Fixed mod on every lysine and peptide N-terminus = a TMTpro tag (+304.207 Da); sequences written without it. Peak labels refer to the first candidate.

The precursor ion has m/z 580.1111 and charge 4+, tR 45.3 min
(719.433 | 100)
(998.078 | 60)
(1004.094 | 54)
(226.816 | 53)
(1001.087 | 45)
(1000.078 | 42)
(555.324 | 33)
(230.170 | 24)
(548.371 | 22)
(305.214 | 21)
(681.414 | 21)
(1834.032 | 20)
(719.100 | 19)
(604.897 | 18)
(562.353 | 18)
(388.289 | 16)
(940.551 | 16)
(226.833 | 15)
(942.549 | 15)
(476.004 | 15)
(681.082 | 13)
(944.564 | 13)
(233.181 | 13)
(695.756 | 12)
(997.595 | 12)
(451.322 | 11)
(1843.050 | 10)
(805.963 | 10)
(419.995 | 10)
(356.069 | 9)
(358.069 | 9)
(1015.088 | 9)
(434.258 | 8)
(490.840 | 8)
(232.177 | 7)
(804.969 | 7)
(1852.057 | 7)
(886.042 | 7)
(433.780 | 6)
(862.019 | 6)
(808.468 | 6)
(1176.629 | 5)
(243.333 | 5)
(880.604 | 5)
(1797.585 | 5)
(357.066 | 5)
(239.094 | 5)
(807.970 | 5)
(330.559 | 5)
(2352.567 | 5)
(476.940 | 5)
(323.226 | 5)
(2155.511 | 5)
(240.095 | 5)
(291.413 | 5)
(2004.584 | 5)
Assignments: 548.37 -> y(2) +KP; 490.84 -> y(3) 2+ +K; 604.90 -> y(5) 2+ +EV; 434.26 -> b(1) +E; 433.78 -> b(2) 2+ +K; 555.32 -> b(4) 2+ +QD; 305.21 -> whole tag
First choice: EKQDEVKKP
Conf.: 90%
Alternatives: none close
Calculated mass: 2316.4159 Da; Cleavages seen: 5 of 8; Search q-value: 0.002; Measured neutral mass: 2316.415 Da

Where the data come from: enzyme=trypsin. The spectra were recorded on Orbitrap Fusion Lumos.